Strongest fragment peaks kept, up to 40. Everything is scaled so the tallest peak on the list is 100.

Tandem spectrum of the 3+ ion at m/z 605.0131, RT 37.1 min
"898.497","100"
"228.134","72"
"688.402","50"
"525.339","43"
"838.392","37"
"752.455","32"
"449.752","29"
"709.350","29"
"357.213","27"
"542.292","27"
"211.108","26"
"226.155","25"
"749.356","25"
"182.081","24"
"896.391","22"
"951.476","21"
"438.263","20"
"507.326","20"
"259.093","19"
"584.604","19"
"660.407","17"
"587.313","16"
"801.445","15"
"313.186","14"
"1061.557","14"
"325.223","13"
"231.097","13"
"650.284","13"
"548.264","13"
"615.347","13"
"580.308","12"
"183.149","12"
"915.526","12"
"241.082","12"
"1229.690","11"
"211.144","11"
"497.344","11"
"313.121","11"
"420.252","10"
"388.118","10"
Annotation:
mz,ion
211.11,b2-NH3
228.13,b2
313.19,int(PSK)
325.22,int(PKV)
357.21,y3
449.75,y8 2+
525.34,int(PKVTV)
542.29,int(PSKTQ)
688.40,int(PKVTVY)
801.45,y7
898.50,y8
915.53,b8
1061.56,y9
Potential peptides:
* VQPKVTVYPSKTQPLQ 0.90
Formula: C83H137N21O24; Theoretical neutral mass: 1812.0145 Da; Mass error: +1.6 ppm; Explained intensity: 48%; Bonds covered: 5 of 15; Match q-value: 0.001; Stretches of unproven order: V1-Q2, P3-V7, S10-Q13, P14-Q16

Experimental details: Sample source (organism): Homo sapiens. Experimental condition: strain: LP-1; material: cell line MHC class I immunopeptides; extract: sequential acetonitrile elution (mix). Data were acquired on peptides that had not been treated with a protease. Fragment spectra were generated by HCD and measured on Q Exactive.